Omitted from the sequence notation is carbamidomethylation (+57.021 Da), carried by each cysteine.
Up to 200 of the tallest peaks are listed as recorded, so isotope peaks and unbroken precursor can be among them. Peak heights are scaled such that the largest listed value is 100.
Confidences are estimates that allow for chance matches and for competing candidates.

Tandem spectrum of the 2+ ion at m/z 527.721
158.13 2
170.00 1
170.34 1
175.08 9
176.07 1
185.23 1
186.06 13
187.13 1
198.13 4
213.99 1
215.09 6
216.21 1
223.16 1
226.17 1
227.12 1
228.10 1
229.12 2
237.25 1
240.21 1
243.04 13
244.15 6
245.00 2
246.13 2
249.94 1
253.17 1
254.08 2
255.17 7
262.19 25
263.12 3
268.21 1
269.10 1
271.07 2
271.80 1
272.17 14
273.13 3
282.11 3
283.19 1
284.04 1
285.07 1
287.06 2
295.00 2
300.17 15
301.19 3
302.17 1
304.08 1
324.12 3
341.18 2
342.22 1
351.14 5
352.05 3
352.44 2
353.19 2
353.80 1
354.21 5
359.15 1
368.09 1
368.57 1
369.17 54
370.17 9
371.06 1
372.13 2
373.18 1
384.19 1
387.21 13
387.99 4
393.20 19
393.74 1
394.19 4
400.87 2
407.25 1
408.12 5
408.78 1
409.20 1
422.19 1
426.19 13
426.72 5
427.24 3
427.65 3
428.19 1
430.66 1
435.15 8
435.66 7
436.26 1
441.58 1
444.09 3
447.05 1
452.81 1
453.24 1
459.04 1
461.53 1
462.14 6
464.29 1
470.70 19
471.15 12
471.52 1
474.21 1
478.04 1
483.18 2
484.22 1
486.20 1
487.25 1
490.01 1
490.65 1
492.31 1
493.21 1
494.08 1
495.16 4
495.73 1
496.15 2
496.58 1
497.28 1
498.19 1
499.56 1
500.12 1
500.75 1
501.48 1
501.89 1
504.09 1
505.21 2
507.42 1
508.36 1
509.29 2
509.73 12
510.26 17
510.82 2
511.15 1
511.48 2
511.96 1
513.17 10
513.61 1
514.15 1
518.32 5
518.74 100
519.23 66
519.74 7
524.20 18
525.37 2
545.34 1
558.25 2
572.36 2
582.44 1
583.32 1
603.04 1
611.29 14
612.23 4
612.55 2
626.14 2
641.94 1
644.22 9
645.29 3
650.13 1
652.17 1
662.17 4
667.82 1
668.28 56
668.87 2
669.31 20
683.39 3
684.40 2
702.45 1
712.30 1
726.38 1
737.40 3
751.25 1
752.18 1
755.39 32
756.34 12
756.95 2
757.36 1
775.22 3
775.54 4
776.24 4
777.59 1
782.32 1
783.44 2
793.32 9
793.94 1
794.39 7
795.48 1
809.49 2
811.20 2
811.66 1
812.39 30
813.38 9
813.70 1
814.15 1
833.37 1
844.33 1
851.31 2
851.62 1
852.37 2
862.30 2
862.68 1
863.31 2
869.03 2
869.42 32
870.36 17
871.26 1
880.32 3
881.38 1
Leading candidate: GGAGGSGSMMSR (99%)
Calculated mass: 1053.4332 Da
Bonds covered: 10 of 11
Organism: Prymnesium parvum
Measured neutral mass: 1053.427 Da
Peak assignments: prec-H2O^2+ = 518.74 | y(6) = 668.28 | b(6)-H2O = 369.17 | y(7) = 755.39 | y(9) = 869.42 | y(8) = 812.39 | y(2) = 262.19 | y(10)^2+ = 470.70 | y(3) = 393.20 | y(4) = 524.20 | y(9) isotope = 870.36 | b(5) = 300.17 | y(5) = 611.29 | a(5) = 272.17 | b(6) = 387.21 | b(7)-H2O = 426.19 | b(3) = 186.06 | b(4) = 243.04 | y(7) isotope = 756.34 | b(8)-H2O = 513.17 | b(10) = 793.32 | b(9)-H2O = 644.22 | y(8) isotope = 813.38 | b(6)-H2O isotope = 370.17 | y(1) = 175.08 | a(4) = 215.09 | y(5) isotope = 612.23 | b(9)-H2O isotope = 645.29 | b(10)-H2O = 775.22 | b(11) = 880.32 | b(5)-H2O = 282.11 | y(7)-H2O = 737.40 | y(4) isotope = 525.37 | b(11) isotope = 881.38

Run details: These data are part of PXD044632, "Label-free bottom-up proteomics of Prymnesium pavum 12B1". Sample species: Prymnesium parvum. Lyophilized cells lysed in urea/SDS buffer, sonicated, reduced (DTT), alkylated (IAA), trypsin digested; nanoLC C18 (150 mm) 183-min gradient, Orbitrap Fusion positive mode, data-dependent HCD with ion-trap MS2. Sample conditions: strain: 12B1; material: lyophilized cell pellet; extract: tryptic peptides (urea/SDS lysate). The proteins had been digested by trypsin. How were the spectra acquired? On Orbitrap Fusion, using CID. MS2 resolution: low (0.5 m/z tolerance).